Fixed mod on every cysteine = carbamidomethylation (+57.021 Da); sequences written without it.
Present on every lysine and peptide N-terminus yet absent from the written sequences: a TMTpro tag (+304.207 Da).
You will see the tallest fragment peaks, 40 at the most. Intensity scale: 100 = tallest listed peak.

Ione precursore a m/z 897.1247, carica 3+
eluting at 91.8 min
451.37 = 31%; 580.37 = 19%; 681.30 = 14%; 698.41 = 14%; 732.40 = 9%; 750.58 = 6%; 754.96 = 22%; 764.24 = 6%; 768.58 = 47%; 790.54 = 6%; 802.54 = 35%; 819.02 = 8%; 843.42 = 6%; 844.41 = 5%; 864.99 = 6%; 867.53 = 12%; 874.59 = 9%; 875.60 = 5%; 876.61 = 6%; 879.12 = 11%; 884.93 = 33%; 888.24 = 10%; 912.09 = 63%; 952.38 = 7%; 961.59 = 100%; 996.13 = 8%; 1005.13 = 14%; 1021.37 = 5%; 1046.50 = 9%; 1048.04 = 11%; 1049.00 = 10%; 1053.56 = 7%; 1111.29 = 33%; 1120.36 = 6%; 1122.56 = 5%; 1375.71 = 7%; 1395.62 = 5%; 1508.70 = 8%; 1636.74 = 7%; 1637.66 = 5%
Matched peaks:
- b14++, 961.59
- b13++, 912.09
- y4+, 768.58
- b17-H2O++, 1111.29
- y1+, 451.37
- b11++, 754.96
- y2+, 580.37
- b15++, 1005.13
- y3+, 681.30
- b10++, 698.41
- y5+, 867.53
- b16-H2O++, 1046.50
- b5-H2O+, 874.59
- b12++, 819.02
- b15-H2O++, 996.13
- b11+, 1508.70
- b12+, 1636.74
- b14-H2O++, 952.38
- y6+, 1053.56
- y4-H2O+, 750.58
- b7+, 1122.56
- b12+ iso1, 1637.66
- b6+, 1021.37
- b10+, 1395.62
- b5-H2O+ iso1, 875.60
Peptide candidates:
* SGEWQETSGEIQWVSTEK (prob. 0.99)
PTMs: only the fixed ones
Chemical formula: C106[13C]14H183N25[15N]4O40
Calculated mass: 2688.3528 Da
Error: -0.2 ppm
Explained intensity: 74%
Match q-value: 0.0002
Source protein: Wings apart-like protein homolog (WAPL, Q7Z5K2)
Residues whose order the peaks leave open: S1-E6, S8-E10

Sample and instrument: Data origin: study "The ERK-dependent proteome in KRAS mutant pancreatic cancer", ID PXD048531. The sample under study is from Homo sapiens. Experimental condition: material: cultured cells; health: pancreatic ductal adenocarcinoma (KRAS mutant); extract: total peptides (global proteome); multiplexed conditions: SCH772984 1 uM vs vehicle (DMSO), 1 h and 24 h; fraction: 16. Cleaved with trypsin. Instrument used: Orbitrap Fusion Lumos. Fragmentation used: CID. The fragment scans are low resolution (about ±0.5 m/z).